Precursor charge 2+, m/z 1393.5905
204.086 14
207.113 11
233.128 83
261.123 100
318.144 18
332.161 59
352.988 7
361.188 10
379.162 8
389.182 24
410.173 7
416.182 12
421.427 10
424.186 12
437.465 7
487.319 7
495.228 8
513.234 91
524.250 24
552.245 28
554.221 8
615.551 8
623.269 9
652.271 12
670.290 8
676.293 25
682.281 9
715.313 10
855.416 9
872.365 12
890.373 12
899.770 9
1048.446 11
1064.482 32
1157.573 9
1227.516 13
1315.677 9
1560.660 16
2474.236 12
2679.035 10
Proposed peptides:
#1 SAYGYGAYSGAYGYGAYPYGAYPYAY, probability 0.90
Modifications: none; Error: +0.6 ppm; Share of listed intensity explained: 46%; Backbone bonds with an ion: 8 of 25; Source protein: Cuticle protein 12.5-like (LOC103516955, A0A1S3DEJ5); Position in protein: 114-139; Taxon: Diaphorina citri; Neutral mass: 2785.166 Da; Residues whose order the peaks leave open: S1-G4, Y5-A7, Y8-A11, Y12-A16, P18-A21, Y24-Y26
Peaks accounted for:
* 318.144 = int(PYG)
* 332.161 = int(AYP)
* 379.162 = b4+
* 389.182 = int(GAYP)
* 416.182 = y3+
* 424.186 = int(YPY)
* 495.228 = y4-H2O+
* 513.234 = y4+
* 552.245 = int(PYGAY)
* 652.271 = b7-H2O+
* 670.290 = b7+
* 676.293 = y5+
* 1048.446 = b11+
* 1064.482 = y9+
* 1227.516 = y10+

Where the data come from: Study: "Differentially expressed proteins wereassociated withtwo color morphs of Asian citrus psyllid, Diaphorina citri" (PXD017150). The sample was sourced from Diaphorina citri. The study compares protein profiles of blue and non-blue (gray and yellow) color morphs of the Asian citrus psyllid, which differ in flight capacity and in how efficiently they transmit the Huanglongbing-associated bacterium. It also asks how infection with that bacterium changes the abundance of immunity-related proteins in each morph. Peptides were produced with trypsin as the protease. Instrument of acquisition: Q Exactive.